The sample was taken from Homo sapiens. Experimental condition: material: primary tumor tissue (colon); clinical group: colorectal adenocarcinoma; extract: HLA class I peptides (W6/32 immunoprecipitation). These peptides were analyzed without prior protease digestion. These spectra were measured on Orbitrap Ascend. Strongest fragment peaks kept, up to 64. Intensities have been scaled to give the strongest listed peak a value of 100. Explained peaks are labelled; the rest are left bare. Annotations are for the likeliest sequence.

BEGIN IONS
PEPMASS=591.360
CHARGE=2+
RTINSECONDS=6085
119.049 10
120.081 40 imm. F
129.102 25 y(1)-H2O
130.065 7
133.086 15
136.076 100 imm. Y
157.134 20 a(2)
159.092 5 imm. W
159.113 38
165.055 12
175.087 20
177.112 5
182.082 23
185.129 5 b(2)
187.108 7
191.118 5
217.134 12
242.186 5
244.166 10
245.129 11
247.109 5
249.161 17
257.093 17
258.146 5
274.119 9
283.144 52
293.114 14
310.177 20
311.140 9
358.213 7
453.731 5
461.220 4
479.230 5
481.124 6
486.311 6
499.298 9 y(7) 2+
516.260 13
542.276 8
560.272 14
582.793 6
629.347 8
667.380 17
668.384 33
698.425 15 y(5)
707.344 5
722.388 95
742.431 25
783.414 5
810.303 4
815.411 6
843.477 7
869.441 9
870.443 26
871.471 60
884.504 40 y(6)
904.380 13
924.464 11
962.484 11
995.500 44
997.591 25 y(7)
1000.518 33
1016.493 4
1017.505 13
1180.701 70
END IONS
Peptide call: AIIWFLYKK
Reliability: 85%
Chemical formula: C62H92N12O11
Calculated mass: 1180.7009 Da
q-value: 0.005
Order not shown by the fragments: A1-I2, F5-K9